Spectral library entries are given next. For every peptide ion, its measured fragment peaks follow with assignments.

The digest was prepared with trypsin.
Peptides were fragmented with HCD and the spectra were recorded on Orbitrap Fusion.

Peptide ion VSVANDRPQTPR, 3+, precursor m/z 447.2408
120.081|68
129.102|866
130.050|141
130.086|129
136.076|1000
143.118|73
147.113|212
155.118|80
159.113|407 [a_2]
169.134|92
171.113|79
173.092|146
173.129|406
175.119|301 [y_1]
181.097|254
187.108|240 [b_2]
198.087|113
198.124|101
199.071|81
201.087|232
201.123|119
216.098|74
216.135|299
226.119|71
234.145|600
249.160|88
255.146|109 [y_2-17]
268.129|77
269.161|133
272.124|86
272.172|81 [y_2]
275.103|99
287.172|97
292.130|358
327.167|125 [internal PQT]
344.193|250
345.177|440
361.026|229
362.204|231
377.719|353 [y_6^2+]
379.161|105
398.203|105
416.215|161
428.214|109
435.233|709 [y_7^2+]
469.241|94
487.252|149
490.230|133
492.748|253
507.258|88
525.267|854
527.773|141 [y_9^2+]
528.268|329
577.308|73 [y_10^2+]
577.802|208
598.332|251 [y_5]
616.294|94
620.824|288 [y_11^2+]
621.320|436 [y_11^2+ isotope]
638.352|183
685.316|94
703.325|87
725.383|200
1038.499|75
Certainty: confident, 99%

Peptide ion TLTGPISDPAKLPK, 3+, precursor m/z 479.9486
127.087|67 [internal GP-28]
129.102|137 [y_1-18]
130.086|20 [y_1-17]
131.082|18 [internal TG-28]
136.076|43
141.102|18 [internal PA-28]
142.123|40
143.118|51
147.113|49 [y_1]
155.082|108 [internal GP]
159.077|21 [internal TG]
169.097|25 [internal PA]
169.134|18
175.119|26
183.149|284 [internal PI-28]
187.144|1000 [a_2]
200.140|19 [internal AK]
211.144|59 [internal PI]
215.139|161 [b_2]
226.155|69 [y_2-18]
238.119|23 [internal TGP-18]
240.171|31
244.166|251 [y_2]
246.156|58
256.129|67 [internal TGP]
268.166|21 [internal GPI]
297.193|157 [internal PAK]
298.176|32 [b_3-18]
300.119|16 [internal SDP]
318.216|22
327.221|80 [y_6^2+]
341.218|79
355.198|38 [b_4-18]
357.250|62 [y_3]
371.156|33 [internal SDPA]
375.199|51
392.266|66
410.277|183 [internal PAKL]
412.219|25 [internal DPAK]
413.203|64 [internal PISD]
421.244|16
470.225|18
485.345|35 [y_4]
499.252|32
525.304|32
533.319|72 [y_10^2+]
538.262|87
556.382|29 [y_5]
561.830|46 [y_11^2+]
594.326|39
612.337|122
637.331|29
653.435|215 [y_6]
709.388|22
725.419|25
748.423|17
752.357|39
768.462|36 [y_7]
804.462|18
822.471|22
855.493|167 [y_8]
879.494|18
968.578|39 [y_9]
980.539|17
Certainty: confident, 99%

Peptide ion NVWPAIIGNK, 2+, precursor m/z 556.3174
120.081|46
127.087|30
129.102|144 [y_1-18]
136.076|28
140.071|40
141.102|106
143.118|75
147.113|55 [y_1]
155.118|107
157.134|52
158.092|28
159.092|276 [immonium W]
169.097|111
170.060|40
171.113|41
173.431|83
174.160|35
175.119|123
183.113|110
185.129|40
186.124|323 [a_2]
199.108|49
200.139|939
201.123|37
211.108|36
214.119|93 [b_2]
217.137|35
227.102|37
228.135|414
229.118|27
240.134|40
242.150|61
271.176|29
281.161|27
282.145|64
282.182|103
288.204|401
299.172|258
318.178|57 [y_3]
340.187|28
367.270|30
400.198|29 [b_3]
403.230|38
431.262|58 [y_4]
483.292|39
483.795|41
485.286|112
531.287|66
544.347|27 [y_5]
569.332|40
615.383|32 [y_6]
644.373|66
646.344|26
695.408|26 [y_7-17]
701.395|521
712.435|193 [y_7]
814.478|406
850.475|29
881.488|28 [y_8-17]
885.515|1000
885.618|32
898.517|66 [y_8]
965.585|30
1008.586|103
Certainty: confident, 99%